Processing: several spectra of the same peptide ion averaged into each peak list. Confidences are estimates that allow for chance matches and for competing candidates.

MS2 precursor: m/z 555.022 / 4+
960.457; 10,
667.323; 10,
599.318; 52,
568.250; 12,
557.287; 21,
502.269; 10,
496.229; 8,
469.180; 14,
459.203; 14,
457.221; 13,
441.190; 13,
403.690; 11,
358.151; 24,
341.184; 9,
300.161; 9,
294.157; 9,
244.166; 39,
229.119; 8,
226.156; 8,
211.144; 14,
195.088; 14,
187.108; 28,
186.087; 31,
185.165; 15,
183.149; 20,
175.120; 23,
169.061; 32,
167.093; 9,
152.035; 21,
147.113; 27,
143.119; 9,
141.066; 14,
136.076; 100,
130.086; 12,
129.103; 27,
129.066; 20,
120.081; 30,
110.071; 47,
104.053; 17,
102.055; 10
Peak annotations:
147.113	y1 +K
244.166	y2 +P
502.269	y5 +GSN
599.318	y6 +P
300.161	y6++
186.087	b2 +GQ
129.103	y1-H2O
130.086	y1-NH3
226.156	y2-H2O
341.184	y3-NH3
169.061	b2-NH3
167.093	internal GH-CO
183.149	internal PL-CO
195.088	internal GH
211.144	internal PL
229.119	internal ID
294.157	internal GHV
358.151	internal YGH
457.221	internal YGHV
102.055	Imm-E
104.053	Imm-M
110.071	Imm-H
136.076	Imm-Y
Possible sequences:
  GQYGHVVIDM[+15.9949]YPLEPGSNPK | 0.90
Calculated mass: 2216.0572 Da
Backbone bonds with an ion: 5 of 19
From protein: Elongation factor G (fusA, P0A6M8)
Taxon: Escherichia coli

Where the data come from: Source organism: Escherichia coli. Fragmentation type: HCD.